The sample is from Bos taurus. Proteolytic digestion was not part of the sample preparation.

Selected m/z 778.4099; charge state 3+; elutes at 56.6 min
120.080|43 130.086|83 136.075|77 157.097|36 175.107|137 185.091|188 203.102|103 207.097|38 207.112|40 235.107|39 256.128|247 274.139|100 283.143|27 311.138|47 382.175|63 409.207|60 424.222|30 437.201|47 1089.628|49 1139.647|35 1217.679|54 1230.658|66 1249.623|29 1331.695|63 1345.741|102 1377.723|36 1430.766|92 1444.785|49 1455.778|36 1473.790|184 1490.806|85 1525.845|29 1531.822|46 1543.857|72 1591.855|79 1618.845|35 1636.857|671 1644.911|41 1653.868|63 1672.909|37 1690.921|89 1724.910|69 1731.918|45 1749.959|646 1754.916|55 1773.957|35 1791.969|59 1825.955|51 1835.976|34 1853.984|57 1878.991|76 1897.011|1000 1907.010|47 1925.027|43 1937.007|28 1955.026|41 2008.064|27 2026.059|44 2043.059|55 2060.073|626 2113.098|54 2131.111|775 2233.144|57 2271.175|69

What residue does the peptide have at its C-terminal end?
S, that is, serine.

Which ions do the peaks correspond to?
120.080: imm F, 136.075: imm Y, 175.107: a2, 185.091: b2-H2O, 203.102: b2, 207.097: y2, 207.112: int AY-CO, 235.107: int AY, 256.128: b3-H2O, 274.139: b3, 283.143: int YF-CO, 311.138: int YF, 382.175: int AYF, 409.207: a4, 424.222: int YFL, 437.201: b4, 1089.628: y10, 1217.679: y11, 1345.741: y12, 1455.778: y13-H2O, 1473.790: y13, 1618.845: y14-H2O, 1636.857: y14, 1731.918: y15-H2O, 1878.991: y16-H2O, 1897.011: y16, 2043.059: y17-NH3, 2060.073: y17, 2113.098: y18-H2O, 2131.111: y18

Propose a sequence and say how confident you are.
TTAYFLYQQQGRLDKLTVTS (confident)

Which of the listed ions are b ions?
b2, b3 and b4.

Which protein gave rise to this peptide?
Ia antigen-associated invariant chain (CD74, A0A3Q1MEG8), residues 50 to 69 (shared; other genes: 1).

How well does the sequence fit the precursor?
Calculated m/z 778.4094 implies an error of +0.7 ppm.

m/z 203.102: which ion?
m/z 203.102 represents b2, namely the first 2 residues (TT), charge 1+.